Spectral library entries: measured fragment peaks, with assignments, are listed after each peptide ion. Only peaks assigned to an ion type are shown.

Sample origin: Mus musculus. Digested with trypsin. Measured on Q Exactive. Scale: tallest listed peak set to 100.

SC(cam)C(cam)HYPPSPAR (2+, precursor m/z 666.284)
x=110.071 | abundance=31 | annotation=immonium H
x=133.043 | abundance=16 | annotation=immonium C(cam)
x=175.119 | abundance=10 | annotation=y1
x=248.069 | abundance=8 | annotation=b2
x=270.101 | abundance=8 | annotation=internal C(cam)H-CO
x=273.133 | abundance=6 | annotation=internal HY-CO
x=298.096 | abundance=8 | annotation=internal C(cam)H
x=301.129 | abundance=6 | annotation=internal HY
x=326.182 | abundance=5 | annotation=y3-NH3
x=343.208 | abundance=7 | annotation=y3
x=408.099 | abundance=10 | annotation=b3
x=461.159 | abundance=5 | annotation=internal C(cam)HY
x=517.164 | abundance=16 | annotation=a4
x=527.292 | abundance=10 | annotation=y5
x=545.159 | abundance=23 | annotation=b4
x=607.319 | abundance=7 | annotation=y6-NH3
x=624.345 | abundance=100 | annotation=y6
x=680.227 | abundance=13 | annotation=a5
x=708.223 | abundance=10 | annotation=b5
x=787.408 | abundance=25 | annotation=y7
x=924.467 | abundance=7 | annotation=y8
x=1084.491 | abundance=5 | annotation=y9
Confidence in the match: confident, 99%

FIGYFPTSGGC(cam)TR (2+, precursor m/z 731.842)
x=120.081 | abundance=94 | annotation=immonium F
x=136.076 | abundance=26 | annotation=immonium Y
x=171.112 | abundance=6 | annotation=internal IG
x=175.119 | abundance=10 | annotation=y1
x=193.097 | abundance=13 | annotation=internal GY-CO
x=199.107 | abundance=5 | annotation=internal PT
x=221.092 | abundance=10 | annotation=internal GY
x=233.164 | abundance=72 | annotation=a2
x=245.128 | abundance=2 | annotation=internal FP
x=261.159 | abundance=30 | annotation=b2
x=318.181 | abundance=31 | annotation=b3
x=334.176 | abundance=8 | annotation=internal IGY
x=368.160 | abundance=15 | annotation=internal GYF
x=418.189 | abundance=9 | annotation=y8++
x=491.723 | abundance=3 | annotation=y9++
x=550.240 | abundance=4 | annotation=y5
x=637.272 | abundance=9 | annotation=y6
x=738.318 | abundance=11 | annotation=y7
x=817.358 | abundance=5 | annotation=y8-H2O
x=818.344 | abundance=8 | annotation=y8-NH3
x=835.371 | abundance=100 | annotation=y8
x=982.440 | abundance=27 | annotation=y9
x=1145.502 | abundance=5 | annotation=y10
x=1202.524 | abundance=31 | annotation=y11
Confidence in the match: confident, 99%